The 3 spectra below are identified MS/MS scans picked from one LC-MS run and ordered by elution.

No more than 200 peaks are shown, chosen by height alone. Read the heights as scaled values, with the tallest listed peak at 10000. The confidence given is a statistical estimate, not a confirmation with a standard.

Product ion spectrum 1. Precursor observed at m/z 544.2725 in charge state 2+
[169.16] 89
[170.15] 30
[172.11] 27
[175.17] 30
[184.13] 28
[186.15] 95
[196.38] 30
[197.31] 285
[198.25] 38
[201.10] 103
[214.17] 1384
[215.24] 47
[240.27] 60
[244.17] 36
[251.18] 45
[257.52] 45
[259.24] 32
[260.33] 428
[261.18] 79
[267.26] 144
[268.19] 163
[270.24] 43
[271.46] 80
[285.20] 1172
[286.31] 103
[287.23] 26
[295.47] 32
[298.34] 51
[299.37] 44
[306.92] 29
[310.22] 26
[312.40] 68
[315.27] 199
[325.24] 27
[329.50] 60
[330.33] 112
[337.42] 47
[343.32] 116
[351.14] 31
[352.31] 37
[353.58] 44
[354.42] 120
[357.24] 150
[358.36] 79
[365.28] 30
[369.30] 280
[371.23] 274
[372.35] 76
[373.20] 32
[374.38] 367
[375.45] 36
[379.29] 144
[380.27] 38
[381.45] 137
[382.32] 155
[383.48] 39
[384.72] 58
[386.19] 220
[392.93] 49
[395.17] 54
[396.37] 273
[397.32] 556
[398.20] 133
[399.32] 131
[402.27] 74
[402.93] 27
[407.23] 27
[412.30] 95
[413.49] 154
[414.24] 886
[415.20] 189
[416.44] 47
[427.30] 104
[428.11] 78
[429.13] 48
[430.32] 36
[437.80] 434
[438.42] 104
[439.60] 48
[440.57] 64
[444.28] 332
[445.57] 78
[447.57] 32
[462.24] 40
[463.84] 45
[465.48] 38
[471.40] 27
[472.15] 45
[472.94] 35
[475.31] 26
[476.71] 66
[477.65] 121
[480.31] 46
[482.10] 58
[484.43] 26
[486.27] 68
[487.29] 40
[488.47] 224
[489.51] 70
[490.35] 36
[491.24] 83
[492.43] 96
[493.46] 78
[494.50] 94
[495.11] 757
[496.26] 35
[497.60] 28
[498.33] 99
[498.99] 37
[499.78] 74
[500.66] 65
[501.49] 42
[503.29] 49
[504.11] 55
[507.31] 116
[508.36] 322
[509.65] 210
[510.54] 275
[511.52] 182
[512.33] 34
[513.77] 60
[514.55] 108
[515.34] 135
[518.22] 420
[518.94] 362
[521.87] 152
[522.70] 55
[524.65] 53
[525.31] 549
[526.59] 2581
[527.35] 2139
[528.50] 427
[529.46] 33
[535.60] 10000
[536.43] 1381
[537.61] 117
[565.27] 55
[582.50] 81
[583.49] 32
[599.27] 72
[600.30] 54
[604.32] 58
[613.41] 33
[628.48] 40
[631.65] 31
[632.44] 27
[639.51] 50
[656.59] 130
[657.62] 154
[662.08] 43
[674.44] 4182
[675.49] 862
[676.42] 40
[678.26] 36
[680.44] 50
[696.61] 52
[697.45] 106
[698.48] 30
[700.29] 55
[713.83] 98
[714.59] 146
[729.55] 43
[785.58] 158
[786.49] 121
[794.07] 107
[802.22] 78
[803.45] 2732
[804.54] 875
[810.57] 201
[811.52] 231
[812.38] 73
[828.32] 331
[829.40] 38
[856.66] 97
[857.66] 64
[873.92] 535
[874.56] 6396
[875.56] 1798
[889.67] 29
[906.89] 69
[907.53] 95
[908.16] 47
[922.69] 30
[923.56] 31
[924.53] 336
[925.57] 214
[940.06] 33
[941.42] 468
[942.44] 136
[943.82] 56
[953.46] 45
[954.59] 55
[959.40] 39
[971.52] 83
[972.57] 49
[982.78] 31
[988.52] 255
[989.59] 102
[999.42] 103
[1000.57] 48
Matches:
1. VNAQ(+0.98)EGNNLK (confident)
Calculated mass: 1086.5306 Da | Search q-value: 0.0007
Ions assigned: precursor-H2O++ = 535.60; y8+ = 874.56; y6+ = 674.44; y7+ = 803.45; y8+ isotope = 875.56; b2+ = 214.17; b3+ = 285.20; b4+ = 414.24; y7+ isotope = 804.54; y6+ isotope = 675.49; b4-NH3+ = 397.32; b5-H2O+ = 525.31; b9+ = 941.42; y8++ = 437.80; y2+ = 260.33; y3+ = 374.38; b9-NH3+ = 924.53; b8+ = 828.32; b4-H2O+ = 396.37; y9+ = 988.52; b8-NH3+ = 811.52; y4+ = 488.47; a4+ = 386.19; b9-NH3+ isotope = 925.57; b4+ isotope = 415.20; b9+ isotope = 942.44; b4-NH3+ isotope = 398.20; y9+ isotope = 989.59; b8-NH3+ isotope = 812.38; y4+ isotope = 489.51; b8+ isotope = 829.40; y3+ isotope = 375.45

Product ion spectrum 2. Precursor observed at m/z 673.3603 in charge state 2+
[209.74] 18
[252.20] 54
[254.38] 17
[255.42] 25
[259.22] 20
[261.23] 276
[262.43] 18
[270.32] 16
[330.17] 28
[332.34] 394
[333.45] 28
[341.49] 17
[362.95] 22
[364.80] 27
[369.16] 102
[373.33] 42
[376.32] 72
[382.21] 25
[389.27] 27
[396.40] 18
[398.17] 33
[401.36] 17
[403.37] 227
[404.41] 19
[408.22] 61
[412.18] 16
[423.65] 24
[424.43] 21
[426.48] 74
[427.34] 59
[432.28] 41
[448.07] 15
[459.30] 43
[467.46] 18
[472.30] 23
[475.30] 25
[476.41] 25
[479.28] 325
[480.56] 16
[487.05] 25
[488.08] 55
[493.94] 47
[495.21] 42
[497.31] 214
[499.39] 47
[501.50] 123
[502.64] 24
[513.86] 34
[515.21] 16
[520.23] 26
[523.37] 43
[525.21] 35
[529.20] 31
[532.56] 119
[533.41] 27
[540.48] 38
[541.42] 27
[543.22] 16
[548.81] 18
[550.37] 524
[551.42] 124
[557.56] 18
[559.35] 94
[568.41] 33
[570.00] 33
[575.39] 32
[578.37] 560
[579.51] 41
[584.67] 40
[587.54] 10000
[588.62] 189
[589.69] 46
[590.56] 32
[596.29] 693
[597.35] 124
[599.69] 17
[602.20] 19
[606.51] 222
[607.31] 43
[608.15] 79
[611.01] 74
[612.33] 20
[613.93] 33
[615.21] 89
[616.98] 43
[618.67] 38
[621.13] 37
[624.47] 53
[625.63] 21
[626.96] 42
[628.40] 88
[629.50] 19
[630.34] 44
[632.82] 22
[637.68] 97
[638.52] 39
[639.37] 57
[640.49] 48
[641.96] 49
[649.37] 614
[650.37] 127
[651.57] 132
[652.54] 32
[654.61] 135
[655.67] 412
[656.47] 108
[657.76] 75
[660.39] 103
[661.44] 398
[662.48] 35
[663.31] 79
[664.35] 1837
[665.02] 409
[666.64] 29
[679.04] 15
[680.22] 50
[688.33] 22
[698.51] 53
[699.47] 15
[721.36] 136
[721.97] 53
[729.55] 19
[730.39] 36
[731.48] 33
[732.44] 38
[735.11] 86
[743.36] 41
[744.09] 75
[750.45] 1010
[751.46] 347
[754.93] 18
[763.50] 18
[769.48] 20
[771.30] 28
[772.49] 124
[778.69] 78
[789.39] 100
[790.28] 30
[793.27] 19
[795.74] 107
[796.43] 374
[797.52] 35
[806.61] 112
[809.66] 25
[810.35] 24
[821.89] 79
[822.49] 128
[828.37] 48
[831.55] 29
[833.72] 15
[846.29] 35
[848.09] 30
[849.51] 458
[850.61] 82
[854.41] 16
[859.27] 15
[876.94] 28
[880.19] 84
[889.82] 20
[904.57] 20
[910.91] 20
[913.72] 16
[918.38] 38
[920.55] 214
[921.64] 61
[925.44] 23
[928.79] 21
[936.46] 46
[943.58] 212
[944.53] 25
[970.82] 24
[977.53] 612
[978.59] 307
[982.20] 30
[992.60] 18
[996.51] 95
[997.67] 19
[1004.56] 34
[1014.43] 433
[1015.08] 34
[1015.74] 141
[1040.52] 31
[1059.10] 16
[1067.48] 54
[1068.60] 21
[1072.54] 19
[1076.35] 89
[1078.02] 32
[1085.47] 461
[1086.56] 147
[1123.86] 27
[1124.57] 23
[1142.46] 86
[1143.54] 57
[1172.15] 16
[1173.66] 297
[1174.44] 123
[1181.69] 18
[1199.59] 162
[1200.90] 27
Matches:
1. ATPVGAVAQ(+0.98)FAAGGK (probable)
Calculated mass: 1344.7038 Da | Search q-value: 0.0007
Ions assigned: y13++ = 587.54; precursor-H2O++ = 664.35; y8+ = 750.45; b7+ = 596.29; b8-H2O+ = 649.37; y11+ = 977.53; b7-H2O+ = 578.37; y6+ = 550.37; b12+ = 1085.47; y9+ = 849.51; b11+ = 1014.43; y7-H2O+ = 661.44; y4+ = 332.34; b9+ = 796.43; y8+ isotope = 751.46; b6-H2O+ = 479.28; y11+ isotope = 978.59; y13+ = 1173.66; y3+ = 261.23; y5+ = 403.37; b6+ = 497.31; y10+ = 920.55; b10+ = 943.58; b12+ isotope = 1086.56; b8-H2O+ isotope = 650.37; y6+ isotope = 551.42; b7+ isotope = 597.35; y9+ isotope = 850.61; y10+ isotope = 921.64; b7-H2O+ isotope = 579.51; b9+ isotope = 797.52; y7-H2O+ isotope = 662.48; b10+ isotope = 944.53; y5+ isotope = 404.41

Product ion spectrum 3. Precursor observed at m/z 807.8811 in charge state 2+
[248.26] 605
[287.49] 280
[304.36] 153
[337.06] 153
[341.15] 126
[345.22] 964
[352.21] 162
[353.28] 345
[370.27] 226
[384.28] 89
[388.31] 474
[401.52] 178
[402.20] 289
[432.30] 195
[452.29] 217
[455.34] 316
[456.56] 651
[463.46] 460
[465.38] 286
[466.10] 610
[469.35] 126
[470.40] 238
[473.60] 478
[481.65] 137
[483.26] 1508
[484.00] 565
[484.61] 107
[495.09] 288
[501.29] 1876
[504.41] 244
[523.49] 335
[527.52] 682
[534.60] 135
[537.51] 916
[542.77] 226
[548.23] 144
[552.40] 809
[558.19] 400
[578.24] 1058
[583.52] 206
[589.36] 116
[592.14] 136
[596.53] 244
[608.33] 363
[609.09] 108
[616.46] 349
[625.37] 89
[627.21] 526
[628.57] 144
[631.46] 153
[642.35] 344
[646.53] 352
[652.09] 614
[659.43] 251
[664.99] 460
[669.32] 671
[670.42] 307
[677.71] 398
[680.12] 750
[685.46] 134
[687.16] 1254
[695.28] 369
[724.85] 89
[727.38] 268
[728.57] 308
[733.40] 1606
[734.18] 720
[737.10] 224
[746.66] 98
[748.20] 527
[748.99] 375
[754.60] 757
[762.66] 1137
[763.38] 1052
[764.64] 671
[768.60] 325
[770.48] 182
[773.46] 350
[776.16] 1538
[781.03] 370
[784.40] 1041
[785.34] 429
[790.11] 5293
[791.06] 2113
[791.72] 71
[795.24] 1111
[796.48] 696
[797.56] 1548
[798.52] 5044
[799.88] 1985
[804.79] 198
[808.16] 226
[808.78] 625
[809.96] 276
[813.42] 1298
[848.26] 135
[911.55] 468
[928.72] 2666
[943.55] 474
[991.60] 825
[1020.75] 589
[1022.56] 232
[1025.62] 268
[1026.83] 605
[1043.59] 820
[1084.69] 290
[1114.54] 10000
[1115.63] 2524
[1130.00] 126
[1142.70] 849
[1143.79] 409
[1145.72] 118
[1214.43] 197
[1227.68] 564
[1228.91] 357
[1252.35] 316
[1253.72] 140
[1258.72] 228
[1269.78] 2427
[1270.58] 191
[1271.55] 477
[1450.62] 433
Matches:
1. DGNTIWN(+0.98)PGWQPTK (confident)
Calculated mass: 1613.7474 Da | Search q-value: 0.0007
Ions assigned: y9+ = 1114.54; precursor-H2O++ = 798.52; y9+ isotope = 1115.63; b5+ = 501.29; b5-H2O+ = 483.26; y7+ = 813.42; b6+ = 687.16; b7-H2O+ = 784.40; y3+ = 345.22; b10+ = 1142.70; b6-H2O+ = 669.32; y2+ = 248.26; y10+ = 1227.68; b4+ = 388.31; b13-H2O+ = 1450.62; b10+ isotope = 1143.79; y5-NH3+ = 642.35; y4-H2O+ = 455.34; b4-H2O+ = 370.27

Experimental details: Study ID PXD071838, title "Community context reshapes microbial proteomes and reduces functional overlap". Seven gut bacterial species were grown in YCFA medium with wheat straw fiber or fructose as single cultures, pairwise cultures and four-member consortia to test how community partners reshape each species' proteome. Cell pellets and culture supernatants were profiled by GeLC-MS/MS or fractionated shotgun proteomics. Digestion: trypsin. Fragmentation mode: CID. Expect fragment mass errors of up to 0.5 m/z.